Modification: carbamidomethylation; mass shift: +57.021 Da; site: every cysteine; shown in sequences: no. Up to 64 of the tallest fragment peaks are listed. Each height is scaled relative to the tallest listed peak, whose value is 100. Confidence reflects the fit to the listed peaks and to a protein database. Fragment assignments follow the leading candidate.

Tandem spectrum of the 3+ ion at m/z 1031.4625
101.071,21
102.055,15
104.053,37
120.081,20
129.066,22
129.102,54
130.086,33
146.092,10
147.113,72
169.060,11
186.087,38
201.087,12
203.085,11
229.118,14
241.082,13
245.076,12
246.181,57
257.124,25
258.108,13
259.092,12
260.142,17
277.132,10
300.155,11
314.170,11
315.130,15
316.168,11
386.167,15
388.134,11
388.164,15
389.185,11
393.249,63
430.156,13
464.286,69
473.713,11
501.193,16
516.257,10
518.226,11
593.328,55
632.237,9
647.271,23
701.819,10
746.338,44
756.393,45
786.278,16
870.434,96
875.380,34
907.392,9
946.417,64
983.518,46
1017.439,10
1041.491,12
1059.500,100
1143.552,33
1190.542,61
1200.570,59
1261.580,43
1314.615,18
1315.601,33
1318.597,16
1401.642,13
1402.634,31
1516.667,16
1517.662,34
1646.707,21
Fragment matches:
147.113,y1 +K
246.181,y2 +V
393.249,y3 +F
464.286,y4 +A
593.328,y5 +E
756.393,y6 +Y
870.434,y7 +N
983.518,y8 +I
1143.552,y9 +C
1200.570,y10 +G
1314.615,y11 +N
1401.642,y12 +S
1516.667,y13 +D
260.142,b2 +MK
389.185,b3 +E
518.226,b4 +E
647.271,b5 +E
746.338,b6 +V
875.380,b7 +E
946.417,b8 +A
473.713,b8²⁺
1059.500,b9 +L
1190.542,b10 +M
1261.580,b11 +A
1318.597,b12 +G
129.102,y1-H2O
130.086,y1-NH3
907.392,y16-NH3²⁺
315.130,b5-H2O²⁺
1041.491,b9-H2O
129.066,internal AG
186.087,internal GQ
201.087,internal EA
203.085,internal MA
229.118,internal EV
241.082,internal EE-H2O
245.076,internal ED
257.124,internal AGQ
258.108,internal QE
259.092,internal EE
300.155,internal VEA
314.170,internal EAL
316.168,internal ALM
386.167,internal AGQE
388.134,internal EEE
388.164,internal CIN
430.156,internal GQED
101.071,imm(Q)
102.055,imm(E)
104.053,imm(M)
120.081,imm(F)
1402.634,y12 M+1
1517.662,y13 M+1
ID: MKEEEVEALMAGQEDSNGCINYEAFVK selected as M+1
Match probability: 75%
Could also be: MKEEEVEALMAGQEDSN[Deamidated]GCINYEAFVK, probability 15%
Deamidation and a 13C precursor both add about 1 Da.
Source protein: Myosin light chain 1/3, skeletal muscle isoform (MYL1, P05976)
Organism: Homo sapiens
Observed mass: 3091.366 Da (M+1 peak)

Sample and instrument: Taxonomy: Homo sapiens. Conditions of this sample: method: strong cation exchange fractionation; extract: strong cation exchange peptide fraction; fraction: SCX fraction 2. The proteins had been digested by trypsin. Spectra were acquired by HCD fragmentation.